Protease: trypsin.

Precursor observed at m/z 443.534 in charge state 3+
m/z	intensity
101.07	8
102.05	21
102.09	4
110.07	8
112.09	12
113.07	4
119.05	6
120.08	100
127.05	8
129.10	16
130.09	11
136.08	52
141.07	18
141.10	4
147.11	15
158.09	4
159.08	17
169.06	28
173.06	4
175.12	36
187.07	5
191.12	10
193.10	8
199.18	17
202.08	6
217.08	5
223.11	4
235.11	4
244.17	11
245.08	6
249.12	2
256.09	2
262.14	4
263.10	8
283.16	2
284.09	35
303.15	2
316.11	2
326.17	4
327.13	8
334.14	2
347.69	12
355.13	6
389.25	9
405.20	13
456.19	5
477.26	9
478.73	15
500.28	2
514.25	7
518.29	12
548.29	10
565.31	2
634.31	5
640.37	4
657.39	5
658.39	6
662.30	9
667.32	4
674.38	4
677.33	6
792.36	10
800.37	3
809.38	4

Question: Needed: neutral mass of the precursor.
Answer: 1327.580 Da, i.e. (m/z − 1.00728) × 3.

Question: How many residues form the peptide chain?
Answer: Its length is 11 residues.

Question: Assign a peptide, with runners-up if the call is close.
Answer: EGDAFDEAYRR (confident, 99%)

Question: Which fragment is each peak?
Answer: a(1) 102.05, Imm-R-NH3 112.09, Imm-F 120.08, Imm-Y 136.08, y(1)-NH3 158.09, a(2) 159.08, b(2)-H2O 169.06, int(GD) 173.06, y(1) 175.12, b(2) 187.07, int(DE-CO) 217.08, int(AY) 235.11, int(DE) 245.08, int(FD) 263.10, y(4)++ 283.16, b(3)-H2O 284.09, int(DEA) 316.11, int(DAF) 334.14, y(5)++ 347.69, b(4)-H2O 355.13, y(6)++ 405.20, y(3)-NH3 477.26, y(7)++ 478.73, y(8)++ 514.25, y(4)-NH3 548.29, y(5)-NH3 677.33, y(6)-NH3 792.36